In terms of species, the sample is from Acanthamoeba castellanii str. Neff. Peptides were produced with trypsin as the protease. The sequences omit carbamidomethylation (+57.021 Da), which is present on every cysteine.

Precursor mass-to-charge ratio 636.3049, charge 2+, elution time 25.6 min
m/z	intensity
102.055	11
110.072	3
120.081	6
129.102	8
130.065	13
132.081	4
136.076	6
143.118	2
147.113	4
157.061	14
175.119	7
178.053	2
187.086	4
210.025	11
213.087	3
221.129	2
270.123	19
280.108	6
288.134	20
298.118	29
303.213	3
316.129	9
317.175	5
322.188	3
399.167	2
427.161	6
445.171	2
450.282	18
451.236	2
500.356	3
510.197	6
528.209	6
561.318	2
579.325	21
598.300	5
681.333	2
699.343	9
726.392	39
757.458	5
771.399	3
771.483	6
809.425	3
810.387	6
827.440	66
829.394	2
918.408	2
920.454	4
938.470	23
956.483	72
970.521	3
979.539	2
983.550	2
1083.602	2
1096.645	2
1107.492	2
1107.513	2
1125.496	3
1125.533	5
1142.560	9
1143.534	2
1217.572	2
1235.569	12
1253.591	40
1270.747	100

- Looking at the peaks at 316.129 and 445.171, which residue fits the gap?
  The spacing of 129.042 matches glutamate (E), whose residue mass is 129.043.

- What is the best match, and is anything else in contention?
  EWETFEFRK
Conf.: 99%
Not ruled out: -

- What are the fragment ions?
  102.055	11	a1
110.072	3	unassigned
120.081	6	immonium F
129.102	8	y1-H2O
130.065	13	unassigned
132.081	4	unassigned
136.076	6	unassigned
143.118	2	unassigned
147.113	4	y1
157.061	14	unassigned
175.119	7	unassigned
178.053	2	unassigned
187.086	4	unassigned
210.025	11	unassigned
213.087	3	unassigned
221.129	2	unassigned
270.123	19	unassigned
280.108	6	unassigned
288.134	20	a2
298.118	29	b2-H2O
303.213	3	y2
316.129	9	b2
317.175	5	unassigned
322.188	3	unassigned
399.167	2	unassigned
427.161	6	b3-H2O
445.171	2	b3
450.282	18	y3
451.236	2	unassigned
500.356	3	unassigned
510.197	6	unassigned
528.209	6	b4-H2O
561.318	2	y4-H2O
579.325	21	y4
598.300	5	unassigned
681.333	2	unassigned
699.343	9	unassigned
726.392	39	y5
757.458	5	unassigned
771.399	3	unassigned
771.483	6	unassigned
809.425	3	y6-H2O
810.387	6	unassigned
827.440	66	y6
829.394	2	unassigned
918.408	2	unassigned
920.454	4	unassigned
938.470	23	y7-H2O
956.483	72	y7
970.521	3	unassigned
979.539	2	unassigned
983.550	2	unassigned
1083.602	2	unassigned
1096.645	2	unassigned
1107.492	2	b8-H2O
1107.513	2	unassigned
1125.496	3	b8
1125.533	5	y8-NH3
1142.560	9	y8
1143.534	2	unassigned
1217.572	2	unassigned
1235.569	12	unassigned
1253.591	40	unassigned
1270.747	100	unassigned

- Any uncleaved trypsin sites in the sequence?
  Yes, 1: after R8.

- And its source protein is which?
  Fascin subfamily protein (ACA1_234030, L8H129), residues 114 to 122; number of other genes with the same peptide: 1.